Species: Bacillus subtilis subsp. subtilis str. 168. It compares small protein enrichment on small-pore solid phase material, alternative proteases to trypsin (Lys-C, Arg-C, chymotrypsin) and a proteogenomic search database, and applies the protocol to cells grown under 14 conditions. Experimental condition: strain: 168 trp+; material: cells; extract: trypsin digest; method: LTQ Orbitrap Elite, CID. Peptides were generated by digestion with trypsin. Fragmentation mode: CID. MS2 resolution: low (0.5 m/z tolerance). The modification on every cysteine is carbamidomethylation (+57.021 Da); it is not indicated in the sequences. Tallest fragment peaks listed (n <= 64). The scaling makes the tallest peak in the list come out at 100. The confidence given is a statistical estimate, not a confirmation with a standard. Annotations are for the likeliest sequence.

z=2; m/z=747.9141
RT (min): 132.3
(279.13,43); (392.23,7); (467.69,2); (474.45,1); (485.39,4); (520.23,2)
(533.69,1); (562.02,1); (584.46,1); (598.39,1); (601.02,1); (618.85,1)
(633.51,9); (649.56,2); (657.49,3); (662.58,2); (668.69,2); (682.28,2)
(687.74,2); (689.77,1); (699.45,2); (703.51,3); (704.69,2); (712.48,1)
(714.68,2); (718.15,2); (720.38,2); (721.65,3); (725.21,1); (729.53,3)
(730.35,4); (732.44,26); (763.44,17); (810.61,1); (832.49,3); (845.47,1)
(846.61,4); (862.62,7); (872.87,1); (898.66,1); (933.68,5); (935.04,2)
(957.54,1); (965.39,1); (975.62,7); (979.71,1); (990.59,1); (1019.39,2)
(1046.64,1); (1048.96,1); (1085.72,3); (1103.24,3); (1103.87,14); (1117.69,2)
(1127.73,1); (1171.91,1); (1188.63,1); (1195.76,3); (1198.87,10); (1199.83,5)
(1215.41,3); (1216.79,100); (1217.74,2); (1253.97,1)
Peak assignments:
m/z 279.13: y2 +PY
m/z 392.23: y3 +L
m/z 649.56: y6 +SGL
m/z 763.44: y7 +N
m/z 862.62: y8 +V
m/z 975.62: y9 +L
m/z 1195.76: y11 +GY
m/z 633.51: b6
m/z 732.44: b7 +V
m/z 846.61: b8 +N
m/z 933.68: b9 +S
m/z 1103.87: b11 +GL
m/z 1216.79: b12 +L
m/z 1085.72: b11-18
m/z 1198.87: b12-18
m/z 1217.74: b12 isotope
Proposed peptide: VVTGYLVNSGLLPY 99%
Molecular formula: C71H111N15O20; Theoretical neutral mass: 1493.8130 Da; Error: +0.4 ppm; Backbone bonds with an ion: 8 of 13; Cleavage: one end was not made by the enzyme; Order not shown by the fragments: V1-T3, G4-Y5, G10-L11, P13-Y14